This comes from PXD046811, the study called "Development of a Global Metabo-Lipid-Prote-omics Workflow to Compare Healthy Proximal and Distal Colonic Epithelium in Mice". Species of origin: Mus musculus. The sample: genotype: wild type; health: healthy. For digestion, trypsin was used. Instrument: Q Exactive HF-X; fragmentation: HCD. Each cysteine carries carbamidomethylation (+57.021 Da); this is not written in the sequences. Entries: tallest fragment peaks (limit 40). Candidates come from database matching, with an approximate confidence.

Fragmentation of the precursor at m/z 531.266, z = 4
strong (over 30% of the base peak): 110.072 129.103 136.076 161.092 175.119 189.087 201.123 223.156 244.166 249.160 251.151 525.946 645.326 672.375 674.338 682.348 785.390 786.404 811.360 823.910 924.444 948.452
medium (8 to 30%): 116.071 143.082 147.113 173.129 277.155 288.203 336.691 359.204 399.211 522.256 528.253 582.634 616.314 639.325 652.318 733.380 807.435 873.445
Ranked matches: {"TSSTVNTKFEKEELESHR": "confident"}
Formula: C89H144N26O34
Explained intensity: 33%
Bonds covered: 9 of 17
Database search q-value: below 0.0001
Protein match: Sodium bicarbonate cotransporter 3 (Slc4a7, Q8BTY2)
Position in protein: 29-46
Order not fixed by the main ion series: N6-K8, F9-L14, S16-H17
Assigned peaks: [(110.072, "immonium H"), (161.092, "a2"), (175.119, "y1"), (189.087, "b2"), (399.211, "y3"), (528.253, "y4"), (582.634, "y14+++"), (616.314, "y15+++"), (645.326, "y16+++"), (652.318, "y10++"), (674.338, "y17+++"), (823.910, "y13++"), (873.445, "y14++")]